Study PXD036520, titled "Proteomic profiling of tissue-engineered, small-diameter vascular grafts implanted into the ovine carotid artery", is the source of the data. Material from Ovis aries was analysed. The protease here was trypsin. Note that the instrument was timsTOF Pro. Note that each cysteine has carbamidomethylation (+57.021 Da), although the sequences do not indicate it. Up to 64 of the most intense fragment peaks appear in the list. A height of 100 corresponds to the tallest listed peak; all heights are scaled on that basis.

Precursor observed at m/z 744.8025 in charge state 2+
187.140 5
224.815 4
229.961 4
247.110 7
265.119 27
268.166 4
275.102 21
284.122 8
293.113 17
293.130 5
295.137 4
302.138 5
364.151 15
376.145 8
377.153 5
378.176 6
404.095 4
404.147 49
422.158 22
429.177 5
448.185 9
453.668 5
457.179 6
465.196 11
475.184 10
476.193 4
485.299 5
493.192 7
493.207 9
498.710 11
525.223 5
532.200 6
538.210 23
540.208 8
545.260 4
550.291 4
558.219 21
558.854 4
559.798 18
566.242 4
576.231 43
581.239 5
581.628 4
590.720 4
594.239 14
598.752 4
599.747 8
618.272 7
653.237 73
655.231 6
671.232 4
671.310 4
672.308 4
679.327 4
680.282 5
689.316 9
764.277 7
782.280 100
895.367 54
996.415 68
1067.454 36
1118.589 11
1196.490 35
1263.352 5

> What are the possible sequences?
EYEATLEDCCAK
Chance of being right: 99%

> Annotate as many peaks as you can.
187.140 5 unknown
224.815 4 unknown
229.961 4 unknown
247.110 7 unknown
265.119 27 a2+
268.166 4 unknown
275.102 21 b2-H2O+
284.122 8 unknown
293.113 17 b2+
293.130 5 unknown
295.137 4 unknown
302.138 5 unknown
364.151 15 internal YEA
376.145 8 unknown
377.153 5 unknown
378.176 6 y3+
404.095 4 unknown
404.147 49 b3-H2O+
422.158 22 b3+
429.177 5 unknown
448.185 9 y7++
453.668 5 unknown
457.179 6 unknown
465.196 11 a4+
475.184 10 b4-H2O+
476.193 4 unknown
485.299 5 unknown
493.192 7 b4+
493.207 9 unknown
498.710 11 y8++
525.223 5 y9-H2O++
532.200 6 unknown
538.210 23 y4+
540.208 8 unknown
545.260 4 unknown
550.291 4 unknown
558.219 21 unknown
558.854 4 unknown
559.798 18 unknown
566.242 4 a5+
576.231 43 b5-H2O+
581.239 5 unknown
581.628 4 unknown
590.720 4 unknown
594.239 14 b5+
598.752 4 y10++
599.747 8 unknown
618.272 7 unknown
653.237 73 y5+
655.231 6 unknown
671.232 4 unknown
671.310 4 unknown
672.308 4 unknown
679.327 4 unknown
680.282 5 y11++
689.316 9 b6-H2O+
764.277 7 y6-H2O+
782.280 100 y6+
895.367 54 y7+
996.415 68 y8+
1067.454 36 y9+
1118.589 11 unknown
1196.490 35 y10+
1263.352 5 unknown

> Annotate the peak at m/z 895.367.
Identity of m/z 895.367: y7+ - the last 7 residues (LEDCCAK), charge 1+.

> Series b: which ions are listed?
b2, b3, b4 and b5.

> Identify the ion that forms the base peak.
m/z 782.280 is labelled y6+, which refers to the last 6 residues (EDCCAK), charge 1+.